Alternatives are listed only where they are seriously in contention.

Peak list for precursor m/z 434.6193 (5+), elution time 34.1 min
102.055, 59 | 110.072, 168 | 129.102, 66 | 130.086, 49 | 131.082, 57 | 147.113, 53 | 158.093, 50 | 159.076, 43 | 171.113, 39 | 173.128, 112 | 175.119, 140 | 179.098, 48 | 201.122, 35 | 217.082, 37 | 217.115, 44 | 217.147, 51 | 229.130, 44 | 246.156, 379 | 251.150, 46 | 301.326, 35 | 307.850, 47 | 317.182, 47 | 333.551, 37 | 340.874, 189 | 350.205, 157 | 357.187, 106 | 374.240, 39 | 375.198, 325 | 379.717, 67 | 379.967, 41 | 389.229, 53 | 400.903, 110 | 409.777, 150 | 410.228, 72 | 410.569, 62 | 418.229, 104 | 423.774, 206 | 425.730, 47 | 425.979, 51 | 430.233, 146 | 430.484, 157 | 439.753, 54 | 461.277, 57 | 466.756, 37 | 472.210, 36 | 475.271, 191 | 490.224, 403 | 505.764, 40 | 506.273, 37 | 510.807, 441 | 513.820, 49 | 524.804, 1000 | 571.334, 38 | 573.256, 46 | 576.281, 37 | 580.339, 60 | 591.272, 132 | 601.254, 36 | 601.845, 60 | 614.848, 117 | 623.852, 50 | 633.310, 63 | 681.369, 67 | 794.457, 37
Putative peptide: ASLASRYDSPLHSASHAPSSK 90%
Modifications: none | Calculated monoisotopic mass: 2168.0610 Da | Error: -0.4 ppm | Backbone bonds with an ion: 6 of 20 | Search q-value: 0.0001
Matched peaks: 147.113 y1; 418.229 y4; 633.310 y18 3+; 159.076 b2; 430.233 b5; 375.198 b7 2+; 129.102 y1-H2O; 130.086 y1-NH3; 217.115 y2-NH3; 131.082 a2; 110.072 H immonium

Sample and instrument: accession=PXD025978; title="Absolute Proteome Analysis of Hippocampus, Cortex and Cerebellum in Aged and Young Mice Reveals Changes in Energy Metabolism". The material is from Mus musculus. Sample conditions: strain: C57BL/10J; extract: SDS lysate, MED FASP LysC and trypsin digest. Proteins were subjected to digestion with trypsin. Precursors were fragmented using HCD; instrument: Q Exactive HF.